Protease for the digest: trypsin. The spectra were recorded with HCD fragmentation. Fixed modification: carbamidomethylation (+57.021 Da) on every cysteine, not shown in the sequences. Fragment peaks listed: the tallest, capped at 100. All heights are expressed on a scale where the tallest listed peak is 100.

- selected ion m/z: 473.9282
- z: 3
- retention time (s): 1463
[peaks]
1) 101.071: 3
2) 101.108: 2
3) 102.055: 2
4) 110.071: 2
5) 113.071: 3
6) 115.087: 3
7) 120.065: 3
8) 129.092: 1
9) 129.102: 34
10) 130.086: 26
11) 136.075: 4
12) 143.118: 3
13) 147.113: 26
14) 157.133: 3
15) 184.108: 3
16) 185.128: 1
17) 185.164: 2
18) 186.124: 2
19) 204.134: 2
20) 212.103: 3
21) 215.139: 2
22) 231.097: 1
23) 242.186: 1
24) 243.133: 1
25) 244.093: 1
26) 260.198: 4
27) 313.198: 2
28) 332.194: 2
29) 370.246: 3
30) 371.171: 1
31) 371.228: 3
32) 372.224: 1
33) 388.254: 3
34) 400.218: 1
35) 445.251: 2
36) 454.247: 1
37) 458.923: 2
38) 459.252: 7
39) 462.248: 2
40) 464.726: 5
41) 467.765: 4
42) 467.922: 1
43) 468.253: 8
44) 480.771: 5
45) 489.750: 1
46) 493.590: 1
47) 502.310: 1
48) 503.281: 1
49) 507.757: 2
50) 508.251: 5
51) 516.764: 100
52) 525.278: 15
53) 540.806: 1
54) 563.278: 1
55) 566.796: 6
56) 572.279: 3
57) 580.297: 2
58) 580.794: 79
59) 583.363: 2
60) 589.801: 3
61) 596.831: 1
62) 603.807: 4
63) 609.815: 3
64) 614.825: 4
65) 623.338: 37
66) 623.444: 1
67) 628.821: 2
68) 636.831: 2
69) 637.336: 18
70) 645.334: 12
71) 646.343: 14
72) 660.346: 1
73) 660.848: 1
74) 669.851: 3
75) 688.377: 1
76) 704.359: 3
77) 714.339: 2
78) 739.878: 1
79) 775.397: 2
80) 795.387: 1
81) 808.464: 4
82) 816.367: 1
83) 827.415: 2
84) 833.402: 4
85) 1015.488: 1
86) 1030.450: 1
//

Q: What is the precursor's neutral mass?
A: M = (m/z − 1.00728) × 3 = 1418.763 Da.

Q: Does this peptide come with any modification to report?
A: No, none.

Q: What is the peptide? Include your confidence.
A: LARQRYEDQLK [0.99]

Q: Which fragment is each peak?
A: b8^2+ (516.764); b9^2+ (580.794); y1-H2O (129.102); y1-NH3 (130.086); y1 (147.113); b10^2+ (637.336); y10-NH3^2+ (645.334); p-NH3^3+ (468.253); b7^2+ (459.252); b8-NH3^2+ (508.251); y2 (260.198); immonium Y (136.075); y3-NH3 (371.228); b9-NH3^2+ (572.279); y9-NH3^2+ (609.815); immonium Q (101.071); a2 (157.133); y3-H2O (370.246); y3 (388.254); b5^2+ (313.198); immonium E (102.055); b10-NH3^2+ (628.821); immonium K (101.108); b8-H2O^2+ (507.757); b2 (185.128); y4 (503.281); y2-H2O (242.186); b8-NH3 (1015.488); p-H2O^3+ (467.922); DQ internal (244.093); y6 (795.387)

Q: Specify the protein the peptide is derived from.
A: ATPase family AAA domain-containing protein 3A (ATAD3A, Q9NVI7), residues 136 to 146; it is shared, with other genes numbering 1.